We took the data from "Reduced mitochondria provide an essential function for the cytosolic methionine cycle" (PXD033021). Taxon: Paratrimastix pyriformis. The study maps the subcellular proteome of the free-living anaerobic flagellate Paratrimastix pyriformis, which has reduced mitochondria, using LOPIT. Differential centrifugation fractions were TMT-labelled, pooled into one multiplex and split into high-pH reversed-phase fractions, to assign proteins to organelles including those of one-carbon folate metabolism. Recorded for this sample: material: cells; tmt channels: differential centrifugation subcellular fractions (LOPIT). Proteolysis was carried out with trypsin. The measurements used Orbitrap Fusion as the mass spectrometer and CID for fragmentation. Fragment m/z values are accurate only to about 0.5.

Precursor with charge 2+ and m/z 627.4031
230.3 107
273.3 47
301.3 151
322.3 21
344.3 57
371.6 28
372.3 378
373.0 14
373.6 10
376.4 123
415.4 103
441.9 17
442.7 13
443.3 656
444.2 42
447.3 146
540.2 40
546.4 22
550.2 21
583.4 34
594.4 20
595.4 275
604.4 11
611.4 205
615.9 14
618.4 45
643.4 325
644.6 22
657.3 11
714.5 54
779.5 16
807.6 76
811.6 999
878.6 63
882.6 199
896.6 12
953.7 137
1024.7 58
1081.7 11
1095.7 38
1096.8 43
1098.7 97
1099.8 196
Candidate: [TMT6plex]-AAAPAPVAK[TMT6plex] (prob. 99%)
Modified residues: a TMT 6/10/11-plex tag on the N-terminus and a TMT 6/10/11-plex tag on K9
Molecular formula: C52[13C]8H102N12[15N]2O14
Mass error: +0.6 ppm
Matched intensity: 78%
Cleavages seen: 8 of 8
From protein: 40S ribosomal protein S6 (PAPYR_10162, A0ABQ8UC79)
Protein positions: 226-234
Species: Paratrimastix pyriformis
Neutral mass: 1252.792 Da
Peak annotations:
273.3 a_1
301.3 b_1
322.3 y_4^2
344.3 a_2
372.3 b_2
376.4 y_1
415.4 a_3
443.3 b_3
444.2 b_3 iso1
447.3 y_2
546.4 y_3
583.4 a_5
611.4 b_5
618.4 prec-H2O^2
643.4 y_4
714.5 y_5
807.6 b_7
811.6 y_6
878.6 b_8
882.6 y_7
953.7 y_8